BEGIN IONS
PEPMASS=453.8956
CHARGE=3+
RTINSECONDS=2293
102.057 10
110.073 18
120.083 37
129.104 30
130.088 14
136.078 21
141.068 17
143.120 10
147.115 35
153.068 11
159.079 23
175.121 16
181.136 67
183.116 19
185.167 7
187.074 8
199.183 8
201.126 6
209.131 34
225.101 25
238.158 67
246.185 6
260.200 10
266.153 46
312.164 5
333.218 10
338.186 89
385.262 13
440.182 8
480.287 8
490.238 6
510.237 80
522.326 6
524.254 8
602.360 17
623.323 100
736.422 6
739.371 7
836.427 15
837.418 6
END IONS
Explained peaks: immonium E 102.06; immonium H 110.07; immonium F 120.08; y(1)-H2O 129.10; y(1)-NH3 130.09; y(1) 147.12; a(2) 159.08; b(2) 187.07; y(2) 246.19; y(3) 333.22; int(SHL) 338.19; y(4) 480.29; b(5) 524.25; y(7) 739.37; y(8) 836.43
Likeliest peptide: GESHLPDGSFSVK, 0.98
Mods: none
Chemical formula: C59H90N16O21
Calculated mass: 1358.6466 Da
Precursor error: +13.5 ppm
Share of listed intensity explained: 34%
Backbone bonds with an ion: 7 of 12
Protein match: Organic hydroperoxide resistance protein (RAK27_09545, A0AAW9K668)
Position in protein: 20-32
Organism: Carnobacterium maltaromaticum
Specificity: one end was not made by the enzyme

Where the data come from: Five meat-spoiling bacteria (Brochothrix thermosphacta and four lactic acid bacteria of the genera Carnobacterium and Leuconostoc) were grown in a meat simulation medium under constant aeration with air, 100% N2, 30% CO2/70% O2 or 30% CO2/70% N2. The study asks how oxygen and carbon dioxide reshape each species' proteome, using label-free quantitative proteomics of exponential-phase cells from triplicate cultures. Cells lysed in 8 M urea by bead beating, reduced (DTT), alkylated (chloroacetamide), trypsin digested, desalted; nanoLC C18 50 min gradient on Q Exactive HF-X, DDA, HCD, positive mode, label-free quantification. Conditions of this sample: material: bacterial cells; medium: meat simulation medium; time: exponential growth phase. Protein digestion was performed with trypsin. Instrument = Q Exactive HF-X; fragmentation = HCD.